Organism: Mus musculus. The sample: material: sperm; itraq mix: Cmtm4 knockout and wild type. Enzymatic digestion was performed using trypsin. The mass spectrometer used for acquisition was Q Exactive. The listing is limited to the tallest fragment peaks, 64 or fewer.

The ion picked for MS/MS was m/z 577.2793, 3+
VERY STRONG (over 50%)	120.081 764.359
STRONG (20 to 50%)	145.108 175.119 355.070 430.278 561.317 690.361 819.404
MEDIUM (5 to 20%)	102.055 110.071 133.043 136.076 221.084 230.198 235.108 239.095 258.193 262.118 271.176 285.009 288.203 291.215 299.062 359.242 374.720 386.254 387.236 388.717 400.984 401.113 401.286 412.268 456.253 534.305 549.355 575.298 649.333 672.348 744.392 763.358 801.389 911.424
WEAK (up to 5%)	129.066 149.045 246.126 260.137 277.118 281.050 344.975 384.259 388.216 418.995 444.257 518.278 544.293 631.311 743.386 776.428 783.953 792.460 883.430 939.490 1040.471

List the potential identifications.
{"[iTRAQ4plex]-IEFDDFEEC[Carbamidomethyl]LLR": "almost certain, 99%"}

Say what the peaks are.
102.055: immonium E | 120.081: immonium F | 133.043: immonium C(cam) | 145.108: cleaved tag | 175.119: y1 | 230.198: a1 | 258.193: b1 | 271.176: y2-NH3 | 277.118: EF internal | 288.203: y2 | 359.242: a2 | 384.259: y3-NH3 | 387.236: b2 | 401.286: y3 | 534.305: b3 | 544.293: y4-NH3 | 561.317: y4 | 649.333: b4 | 672.348: y5-H2O | 690.361: y5 | 764.359: b5 | 801.389: y6-H2O | 819.404: y6 | 883.430: a6 | 911.424: b6 | 1040.471: b7